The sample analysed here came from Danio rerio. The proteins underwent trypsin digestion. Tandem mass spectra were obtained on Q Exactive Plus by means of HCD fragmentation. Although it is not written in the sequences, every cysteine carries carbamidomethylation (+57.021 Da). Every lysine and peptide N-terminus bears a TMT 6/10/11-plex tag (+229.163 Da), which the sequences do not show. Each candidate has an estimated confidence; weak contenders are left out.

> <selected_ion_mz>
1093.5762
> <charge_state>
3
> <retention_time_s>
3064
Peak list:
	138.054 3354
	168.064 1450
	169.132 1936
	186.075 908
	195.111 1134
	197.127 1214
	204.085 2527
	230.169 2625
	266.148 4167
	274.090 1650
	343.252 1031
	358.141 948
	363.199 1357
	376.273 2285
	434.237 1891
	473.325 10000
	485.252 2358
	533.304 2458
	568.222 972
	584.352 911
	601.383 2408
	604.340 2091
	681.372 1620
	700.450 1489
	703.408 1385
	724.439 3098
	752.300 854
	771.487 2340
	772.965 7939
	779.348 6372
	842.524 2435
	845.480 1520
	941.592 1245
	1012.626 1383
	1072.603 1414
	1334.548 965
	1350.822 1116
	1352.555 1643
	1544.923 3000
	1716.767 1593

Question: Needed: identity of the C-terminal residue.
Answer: Lysine, i.e. K.

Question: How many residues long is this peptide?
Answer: Residue count: 28.

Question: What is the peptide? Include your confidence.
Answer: EGS(ph)PVPMESEPVSVPPPAAVAVAAVQPK - very strong, 99%

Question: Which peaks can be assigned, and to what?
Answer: 169.13 [int. PV-CO]; 195.11 [int. PP]; 197.13 [int. PV]; 230.17 [tag ion]; 266.15 [int. PPA]; 358.14 [int. PME]; 363.20 [int. PPPA]; 376.27 [y1+]; 434.24 [int. PPPAA]; 473.33 [y2+]; 485.25 [b3-H3PO4+]; 533.30 [int. PPPAAV]; 584.35 [y3-NH3+]; 601.38 [y3+]; 681.37 [b5-H3PO4+]; 700.45 [y4+]; 724.44 [y13++]; 771.49 [y5+]; 772.97 [y14++]; 779.35 [b5+]; 842.52 [y6+]; 941.59 [y7+]; 1012.63 [y8+]; 1334.55 [b10-H2O+]; 1350.82 [y12+]; 1352.56 [b10+]; 1544.92 [y14+]; 1716.77 [b14-H2O+]